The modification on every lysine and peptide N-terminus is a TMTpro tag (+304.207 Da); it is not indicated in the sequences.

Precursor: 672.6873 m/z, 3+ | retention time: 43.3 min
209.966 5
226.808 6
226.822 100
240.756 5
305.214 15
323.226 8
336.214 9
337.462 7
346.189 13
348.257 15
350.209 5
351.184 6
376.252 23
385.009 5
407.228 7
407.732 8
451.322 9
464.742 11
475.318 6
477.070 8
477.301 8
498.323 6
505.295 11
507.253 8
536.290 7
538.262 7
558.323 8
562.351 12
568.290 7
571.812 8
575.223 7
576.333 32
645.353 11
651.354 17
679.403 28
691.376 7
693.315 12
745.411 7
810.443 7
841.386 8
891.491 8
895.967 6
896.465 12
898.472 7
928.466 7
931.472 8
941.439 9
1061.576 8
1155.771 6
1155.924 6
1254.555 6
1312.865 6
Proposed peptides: {"RDDVTPM[Oxidation]AMGGNK": "98%"}
Mods: oxidation on M7
Formula: C71[13C]14H144N20[15N]4O27S2
Calculated monoisotopic mass: 2015.0425 Da
Cleavages seen: 7 of 12
Measured neutral mass: 2015.040 Da
Annotation: 305.214 = whole tag, 346.189 = b3 2+, 451.322 = y1, 558.323 = b2-H2O, 568.290 = b7 2+, 576.333 = b2, 651.354 = precursor-CH4SO 3+, 679.403 = y4, 691.376 = b3, 810.443 = y5, 891.491 = b5, 1061.576 = y8-CH4SO

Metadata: Digestion: trypsin. MS used: Orbitrap Fusion Lumos.